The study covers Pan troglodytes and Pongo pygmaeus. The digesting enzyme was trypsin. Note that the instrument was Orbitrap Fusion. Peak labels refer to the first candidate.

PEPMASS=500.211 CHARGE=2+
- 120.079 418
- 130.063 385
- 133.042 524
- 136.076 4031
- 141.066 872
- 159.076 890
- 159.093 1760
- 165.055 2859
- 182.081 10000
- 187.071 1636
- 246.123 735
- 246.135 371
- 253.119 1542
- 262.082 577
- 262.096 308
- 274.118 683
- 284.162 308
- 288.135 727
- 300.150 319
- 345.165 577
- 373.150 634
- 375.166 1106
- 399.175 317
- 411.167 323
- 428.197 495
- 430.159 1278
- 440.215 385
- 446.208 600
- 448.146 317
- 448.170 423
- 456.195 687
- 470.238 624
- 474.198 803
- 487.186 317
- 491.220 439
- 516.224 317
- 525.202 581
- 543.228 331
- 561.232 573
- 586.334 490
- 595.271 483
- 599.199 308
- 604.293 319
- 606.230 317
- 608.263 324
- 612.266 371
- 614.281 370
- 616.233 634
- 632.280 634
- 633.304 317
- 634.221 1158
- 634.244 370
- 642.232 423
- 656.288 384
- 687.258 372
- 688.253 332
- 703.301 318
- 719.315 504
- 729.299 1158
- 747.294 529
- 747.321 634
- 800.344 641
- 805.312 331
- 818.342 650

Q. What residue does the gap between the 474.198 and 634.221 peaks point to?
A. The gap equals 160.023 and corresponds to cysteine (C) with carbamidomethylation, which has a residue mass of 160.031.

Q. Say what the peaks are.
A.
mz,ion
182.081,y1
253.119,y2
187.071,b2
373.150,b3
474.198,b4
634.221,b5
747.321,b6
818.342,b7
456.195,b4-H2O
729.299,b6-H2O
800.344,b7-H2O
159.076,a2
606.230,a5
719.315,a6
491.220,precursor-H2O++
288.135,int. WT
375.166,int. TC(+57.02)I
446.208,int. TC(+57.02)IA
133.042,immonium C(cam)
136.076,immonium Y
159.093,immonium W

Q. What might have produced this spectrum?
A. GEWTC(+57.02)IAY
Confidence: 0.98

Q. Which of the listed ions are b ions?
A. b2, b3, b4, b5, b6 and b7.

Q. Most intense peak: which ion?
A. m/z 182.081 represents y1, namely the last residue (Y), charge 1+.

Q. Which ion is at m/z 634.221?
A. The peak at m/z 634.221 is the ion b5, which here means the first 5 residues (GEWTC), charge 1+.